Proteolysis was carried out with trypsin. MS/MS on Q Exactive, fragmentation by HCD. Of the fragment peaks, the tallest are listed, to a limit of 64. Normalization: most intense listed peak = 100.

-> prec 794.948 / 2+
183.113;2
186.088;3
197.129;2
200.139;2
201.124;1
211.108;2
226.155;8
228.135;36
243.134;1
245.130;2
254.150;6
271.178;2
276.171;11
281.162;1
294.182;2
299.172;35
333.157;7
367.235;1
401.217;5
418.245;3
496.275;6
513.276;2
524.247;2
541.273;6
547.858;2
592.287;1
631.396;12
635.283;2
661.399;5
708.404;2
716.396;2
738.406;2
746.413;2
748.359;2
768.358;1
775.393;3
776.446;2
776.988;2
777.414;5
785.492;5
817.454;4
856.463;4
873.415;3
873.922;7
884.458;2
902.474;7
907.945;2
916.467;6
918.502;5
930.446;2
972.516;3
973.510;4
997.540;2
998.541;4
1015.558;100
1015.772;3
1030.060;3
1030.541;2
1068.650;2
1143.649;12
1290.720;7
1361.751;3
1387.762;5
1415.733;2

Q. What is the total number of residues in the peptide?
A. 14 amino acid residues.

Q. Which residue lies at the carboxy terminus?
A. Leucine or isoleucine, i.e. L/I.

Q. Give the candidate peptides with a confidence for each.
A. INAFKPTADRPFVL
Confidence in the match: 99%

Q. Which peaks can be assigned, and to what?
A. {"y9": 1015.56, "b2": 228.14, "b3": 299.17, "y5": 631.40, "y10": 1143.65, "internal-FK": 276.17, "internal-KP": 226.16, "internal-NAF": 333.16, "y11": 1290.72, "internal-PTADR": 541.27, "y8": 918.50, "y7": 817.45, "y9-NH3": 998.54, "internal-NA": 186.09, "y12": 1361.75, "internal-PF": 245.13, "y9-H2O": 997.54, "a2": 200.14, "a3": 271.18, "b2-NH3": 211.11, "y13(2+)": 738.41, "y6": 746.41, "b3-H2O": 281.16}

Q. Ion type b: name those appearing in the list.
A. b2 and b3.